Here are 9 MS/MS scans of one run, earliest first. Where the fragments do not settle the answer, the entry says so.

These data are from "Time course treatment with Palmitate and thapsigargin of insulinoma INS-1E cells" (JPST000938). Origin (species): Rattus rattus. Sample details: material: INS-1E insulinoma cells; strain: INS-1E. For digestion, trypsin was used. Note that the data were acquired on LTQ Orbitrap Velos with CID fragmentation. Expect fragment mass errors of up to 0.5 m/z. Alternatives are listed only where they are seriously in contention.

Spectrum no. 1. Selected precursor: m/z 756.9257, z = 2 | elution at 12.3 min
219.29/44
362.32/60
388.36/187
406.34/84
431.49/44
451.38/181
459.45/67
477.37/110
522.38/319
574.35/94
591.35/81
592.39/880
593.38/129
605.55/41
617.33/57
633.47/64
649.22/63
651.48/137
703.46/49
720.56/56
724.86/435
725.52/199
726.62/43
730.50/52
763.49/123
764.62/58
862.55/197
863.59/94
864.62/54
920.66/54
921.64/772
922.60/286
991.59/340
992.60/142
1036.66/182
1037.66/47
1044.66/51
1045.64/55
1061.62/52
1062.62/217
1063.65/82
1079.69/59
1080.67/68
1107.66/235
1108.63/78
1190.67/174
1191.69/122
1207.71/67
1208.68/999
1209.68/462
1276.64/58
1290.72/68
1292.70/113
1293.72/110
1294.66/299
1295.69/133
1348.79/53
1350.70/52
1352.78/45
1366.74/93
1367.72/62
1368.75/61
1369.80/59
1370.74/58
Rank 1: (itraq8)-TAN(deam)GNVEAK(itraq8), probability 0.98
Ions assigned:
406.34 b1
451.38 y1
459.45 b2-H2O
477.37 b2
522.38 y2
574.35 b3-H2O
592.39 b3
593.38 b3 isotope
633.47 y3-H2O
651.48 y3
763.49 b5
764.62 b5 isotope
862.55 b6
863.59 b6 isotope
921.64 y6
922.60 y6 isotope
991.59 b7
992.60 b7 isotope
1036.66 y7
1037.66 y7 isotope
1044.66 b8-H2O
1045.64 b8-NH3
1062.62 b8
1063.65 b8 isotope
1107.66 y8
1108.63 y8 isotope

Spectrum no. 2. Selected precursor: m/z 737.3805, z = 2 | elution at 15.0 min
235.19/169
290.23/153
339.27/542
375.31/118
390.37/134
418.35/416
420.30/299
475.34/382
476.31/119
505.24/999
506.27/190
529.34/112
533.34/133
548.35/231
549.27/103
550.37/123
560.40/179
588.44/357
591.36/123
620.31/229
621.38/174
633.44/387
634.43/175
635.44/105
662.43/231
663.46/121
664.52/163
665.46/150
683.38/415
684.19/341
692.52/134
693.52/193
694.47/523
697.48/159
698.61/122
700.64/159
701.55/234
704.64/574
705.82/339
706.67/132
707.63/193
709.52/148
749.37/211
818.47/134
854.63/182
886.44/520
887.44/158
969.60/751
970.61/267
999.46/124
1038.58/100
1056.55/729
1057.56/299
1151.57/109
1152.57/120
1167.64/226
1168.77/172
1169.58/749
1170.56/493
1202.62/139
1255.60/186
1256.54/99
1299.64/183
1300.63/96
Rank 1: unassigned

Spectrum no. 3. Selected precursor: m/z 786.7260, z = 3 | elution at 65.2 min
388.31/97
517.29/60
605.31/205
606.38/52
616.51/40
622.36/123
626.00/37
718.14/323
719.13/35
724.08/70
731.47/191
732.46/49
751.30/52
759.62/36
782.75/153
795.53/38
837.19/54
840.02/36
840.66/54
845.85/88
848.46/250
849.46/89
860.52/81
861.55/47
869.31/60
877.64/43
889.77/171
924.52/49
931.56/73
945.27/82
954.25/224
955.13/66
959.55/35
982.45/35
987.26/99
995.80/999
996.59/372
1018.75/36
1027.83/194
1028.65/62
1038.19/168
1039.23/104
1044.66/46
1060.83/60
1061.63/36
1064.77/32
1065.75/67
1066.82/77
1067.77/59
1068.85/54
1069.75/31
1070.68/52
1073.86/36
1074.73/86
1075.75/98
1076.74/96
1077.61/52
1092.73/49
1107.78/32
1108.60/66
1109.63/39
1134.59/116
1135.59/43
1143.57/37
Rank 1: (itraq8)-M(ox)EVDEALVFRPEW(diox)TQR, probability 0.85
Ions assigned:
605.31 y4-NH3
606.38 y4-NH3 isotope
622.36 y4
626.00 y9++
718.14 y11++
751.30 y5
782.75 y12++
840.02 y13++
848.46 y6
849.46 y6 isotope
889.77 y14++
924.52 b5
945.27 y15-H2O++
954.25 y15++
995.80 b6
1092.73 b15++
1108.60 b7
1109.63 b7 isotope
1134.59 y8-NH3
1135.59 y8-NH3 isotope

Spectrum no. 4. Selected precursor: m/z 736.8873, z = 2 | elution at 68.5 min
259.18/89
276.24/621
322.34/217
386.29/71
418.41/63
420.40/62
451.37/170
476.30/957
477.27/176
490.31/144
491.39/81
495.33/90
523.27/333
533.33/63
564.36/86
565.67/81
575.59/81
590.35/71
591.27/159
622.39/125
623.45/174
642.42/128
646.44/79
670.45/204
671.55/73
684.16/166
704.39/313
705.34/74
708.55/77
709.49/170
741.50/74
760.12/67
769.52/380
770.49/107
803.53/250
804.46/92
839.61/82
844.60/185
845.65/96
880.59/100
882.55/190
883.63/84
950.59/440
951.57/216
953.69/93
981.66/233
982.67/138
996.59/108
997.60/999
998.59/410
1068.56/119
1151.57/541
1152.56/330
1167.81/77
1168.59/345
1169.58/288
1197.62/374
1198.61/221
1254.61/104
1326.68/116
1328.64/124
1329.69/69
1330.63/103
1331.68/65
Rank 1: (itraq8)-W(diox)FVLDAETR, probability 0.90
Ions assigned:
259.18 y2-NH3
276.24 y2
476.30 y4
477.27 y4 isotope
495.33 a1
523.27 b1
591.27 y5
642.42 a2
670.45 b2
671.55 b2 isotope
704.39 y6
705.34 y6 isotope
741.50 a3
769.52 b3
770.49 b3 isotope
803.53 y7
804.46 y7 isotope
882.55 b4
883.63 b4 isotope
950.59 y8
951.57 y8 isotope
997.60 b5
998.59 b5 isotope
1068.56 b6
1197.62 b7
1198.61 b7 isotope

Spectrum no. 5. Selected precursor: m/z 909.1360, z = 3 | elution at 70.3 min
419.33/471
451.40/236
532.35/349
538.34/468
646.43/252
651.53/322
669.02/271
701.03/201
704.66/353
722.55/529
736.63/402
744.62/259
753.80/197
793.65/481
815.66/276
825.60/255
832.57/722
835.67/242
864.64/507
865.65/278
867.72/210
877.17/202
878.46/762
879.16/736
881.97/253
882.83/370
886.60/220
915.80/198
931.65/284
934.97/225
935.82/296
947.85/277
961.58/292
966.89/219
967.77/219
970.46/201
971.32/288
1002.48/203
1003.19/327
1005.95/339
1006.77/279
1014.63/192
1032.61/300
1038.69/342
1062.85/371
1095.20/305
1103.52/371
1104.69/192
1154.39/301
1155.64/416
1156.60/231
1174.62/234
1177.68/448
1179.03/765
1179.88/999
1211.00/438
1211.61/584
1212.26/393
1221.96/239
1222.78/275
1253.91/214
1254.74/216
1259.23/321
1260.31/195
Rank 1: unknown

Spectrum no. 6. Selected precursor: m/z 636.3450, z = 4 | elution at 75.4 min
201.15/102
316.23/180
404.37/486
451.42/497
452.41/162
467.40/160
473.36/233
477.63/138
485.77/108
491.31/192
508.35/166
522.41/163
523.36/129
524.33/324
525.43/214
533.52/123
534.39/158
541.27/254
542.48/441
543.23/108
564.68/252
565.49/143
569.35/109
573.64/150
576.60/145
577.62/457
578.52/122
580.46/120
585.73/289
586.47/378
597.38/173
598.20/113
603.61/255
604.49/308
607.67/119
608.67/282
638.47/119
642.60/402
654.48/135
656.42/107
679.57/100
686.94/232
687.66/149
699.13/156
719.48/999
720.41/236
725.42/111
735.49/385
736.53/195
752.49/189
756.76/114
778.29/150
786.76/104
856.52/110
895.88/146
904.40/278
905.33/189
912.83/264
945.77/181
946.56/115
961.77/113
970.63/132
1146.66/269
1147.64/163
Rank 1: not identified

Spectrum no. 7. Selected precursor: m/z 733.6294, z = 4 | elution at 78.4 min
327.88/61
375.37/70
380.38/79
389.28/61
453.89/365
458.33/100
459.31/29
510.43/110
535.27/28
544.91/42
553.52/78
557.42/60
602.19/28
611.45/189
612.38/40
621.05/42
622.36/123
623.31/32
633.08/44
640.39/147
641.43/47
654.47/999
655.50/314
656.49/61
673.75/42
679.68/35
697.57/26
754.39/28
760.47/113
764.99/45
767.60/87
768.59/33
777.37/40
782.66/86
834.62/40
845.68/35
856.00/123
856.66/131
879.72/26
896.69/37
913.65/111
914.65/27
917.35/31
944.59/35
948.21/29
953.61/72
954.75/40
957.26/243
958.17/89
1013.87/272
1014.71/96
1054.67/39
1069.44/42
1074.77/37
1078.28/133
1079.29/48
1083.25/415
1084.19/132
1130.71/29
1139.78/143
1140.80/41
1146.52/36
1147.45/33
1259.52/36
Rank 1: (itraq8)-TFSHELSDFGLESTTGEIPVVAIR and a sodium ion in place of a proton (+21.982 Da), position not fixed by the fragments, probability 0.90
Ions assigned:
327.88 y6++
389.28 b4++
453.89 b5++
458.33 y4
459.31 y4 isotope
510.43 b6++
557.42 y5
611.45 b8++
622.36 b3-H2O or y12++
640.39 b3
641.43 b3 isotope
654.47 y6
655.50 y6 isotope
697.57 y13++
767.60 y7
768.59 y7 isotope
777.37 b4
782.66 y15++
845.68 b12++
856.00 y16++
896.69 y8
913.65 y17++
953.61 y9
954.75 y9 isotope
957.26 y18++
1013.87 y19++
1054.67 y10
1078.28 y20++
1083.25 b17++
1139.78 b18++
1146.52 y21++

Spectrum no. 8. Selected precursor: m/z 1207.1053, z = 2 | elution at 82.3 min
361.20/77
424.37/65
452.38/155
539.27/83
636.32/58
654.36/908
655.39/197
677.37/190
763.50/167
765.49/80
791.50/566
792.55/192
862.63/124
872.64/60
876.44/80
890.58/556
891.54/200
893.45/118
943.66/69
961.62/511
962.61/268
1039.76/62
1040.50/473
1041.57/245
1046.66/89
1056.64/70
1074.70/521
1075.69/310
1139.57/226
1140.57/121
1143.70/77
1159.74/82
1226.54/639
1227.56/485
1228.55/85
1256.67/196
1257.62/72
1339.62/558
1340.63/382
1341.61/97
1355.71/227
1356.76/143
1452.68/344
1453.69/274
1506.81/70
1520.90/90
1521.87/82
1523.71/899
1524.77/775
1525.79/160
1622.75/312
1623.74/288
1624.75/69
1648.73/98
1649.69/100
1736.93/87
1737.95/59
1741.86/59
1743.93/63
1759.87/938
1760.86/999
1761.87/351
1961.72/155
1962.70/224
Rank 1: (itraq8)-FSDHVALLSVFQAW(diox)DDAR, probability 0.85
Ions assigned:
361.20 y3
424.37 a1
452.38 b1
539.27 b2
636.32 b3-H2O
654.36 b3
655.39 b3 isotope
677.37 y5-NH3
763.50 a4
765.49 y6
791.50 b4
792.55 b4 isotope
862.63 a5
872.64 b5-H2O
876.44 y7-NH3
890.58 b5
891.54 b5 isotope
893.45 y7
943.66 b6-H2O
961.62 b6
962.61 b6 isotope
1040.50 y8
1041.57 y8 isotope
1046.66 a7
1056.64 b7-H2O
1074.70 b7
1075.69 b7 isotope
1139.57 y9
1140.57 y9 isotope
1159.74 a8
1226.54 y10
1227.56 y10 isotope
1256.67 b9-H2O
1257.62 b9-H2O isotope
1339.62 y11
1340.63 y11 isotope
1355.71 b10-H2O
1356.76 b10-H2O isotope
1452.68 y12
1453.69 y12 isotope
1506.81 y13-NH3
1520.90 b11
1521.87 b11 isotope
1523.71 y13
1524.77 y13 isotope
1622.75 y14
1623.74 y14 isotope
1648.73 b12
1649.69 b12 isotope
1741.86 y15-H2O
1759.87 y15
1760.86 y15 isotope
1961.72 y17
1962.70 y17 isotope

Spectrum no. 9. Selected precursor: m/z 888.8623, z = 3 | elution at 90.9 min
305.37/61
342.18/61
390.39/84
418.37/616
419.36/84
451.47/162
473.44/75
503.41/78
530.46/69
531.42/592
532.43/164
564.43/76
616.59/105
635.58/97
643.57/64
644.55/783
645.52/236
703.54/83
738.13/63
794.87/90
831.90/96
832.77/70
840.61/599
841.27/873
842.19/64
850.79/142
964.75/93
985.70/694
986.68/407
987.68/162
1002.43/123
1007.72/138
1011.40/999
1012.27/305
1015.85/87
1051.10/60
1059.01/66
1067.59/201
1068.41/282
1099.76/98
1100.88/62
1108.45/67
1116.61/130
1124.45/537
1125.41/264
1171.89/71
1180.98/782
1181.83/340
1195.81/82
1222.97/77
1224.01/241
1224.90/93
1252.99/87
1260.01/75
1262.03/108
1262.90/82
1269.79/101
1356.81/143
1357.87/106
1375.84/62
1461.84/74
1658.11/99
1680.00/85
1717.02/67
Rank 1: unidentified